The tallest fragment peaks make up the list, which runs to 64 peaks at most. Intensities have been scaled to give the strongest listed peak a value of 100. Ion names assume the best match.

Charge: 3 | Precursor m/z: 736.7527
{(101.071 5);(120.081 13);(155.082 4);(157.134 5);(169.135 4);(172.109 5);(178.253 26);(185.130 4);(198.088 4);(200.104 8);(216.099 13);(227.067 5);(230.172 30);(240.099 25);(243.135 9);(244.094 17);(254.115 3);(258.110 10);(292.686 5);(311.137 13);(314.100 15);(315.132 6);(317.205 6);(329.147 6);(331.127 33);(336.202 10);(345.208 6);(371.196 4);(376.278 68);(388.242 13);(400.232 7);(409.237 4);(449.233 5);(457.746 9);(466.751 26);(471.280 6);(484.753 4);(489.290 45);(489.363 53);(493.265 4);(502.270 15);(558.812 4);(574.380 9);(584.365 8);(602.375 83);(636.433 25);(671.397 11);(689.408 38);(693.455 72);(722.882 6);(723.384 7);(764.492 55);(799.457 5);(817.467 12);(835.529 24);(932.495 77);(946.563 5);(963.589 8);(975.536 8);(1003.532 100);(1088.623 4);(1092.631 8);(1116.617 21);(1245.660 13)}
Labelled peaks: 376.28: y1; 489.36: y2; 636.43: y3; 693.46: y4; 764.49: y5; 835.53: y6; 963.59: y7; 1092.63: y8; 317.21: b1; 388.24: b2; 489.29: b3; 602.38: b4; 689.41: b5; 817.47: b6; 932.50: b7; 1003.53: b8; 1116.62: b9; 1245.66: b10; 946.56: y7-NH3; 471.28: b3-H2O; 584.37: b4-H2O; 671.40: b5-H2O; 799.46: b6-H2O; 574.38: a4; 975.54: a8; 1088.62: a9; 157.13: int(AI-CO); 172.11: int(QA-CO); 185.13: int(AI); 198.09: int(SQ-H2O); 200.10: int(QA); 216.10: int(SQ); 240.10: int(EQ-H2O); 243.14: int(IE); 244.09: int(QD); 258.11: int(EQ); 311.14: int(EQA-H2O); 315.13: int(QDA); 329.15: int(EQA); 331.13: int(SQD); 371.20: int(IEQ); 101.07: imm(Q); 120.08: imm(F); 230.17: tag ion
Proposed sequence: (tmt)-SATLSQDAIEQAAGFLK(tmt)
Estimated confidence: near certain, 99%
PTMs: a TMT 6/10/11-plex tag on the N-terminus and a TMT 6/10/11-plex tag on K17 | Calculated mass: 2207.2203 Da | Cleavages seen: 16 of 16 | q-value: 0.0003 | Protein match: DEAD/DEAH box helicase domain protein (Dhaf_2927, B8FYM7) | Residues: 190-206 | Taxon: Desulfitobacterium hafniense | Precursor neutral mass: 2207.236 Da | Specificity: one end was not made by the enzyme

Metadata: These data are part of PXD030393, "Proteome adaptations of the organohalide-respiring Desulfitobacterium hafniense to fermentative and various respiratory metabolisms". Source species: Desulfitobacterium hafniense DCB-2. Recorded for this sample: strain: DCB-2; material: cells; extract: OFF-Gel peptide fraction; fraction: 02. Enzymatic digestion was performed using trypsin. For these measurements the instrument was Orbitrap Fusion Lumos and fragmentation was done by HCD.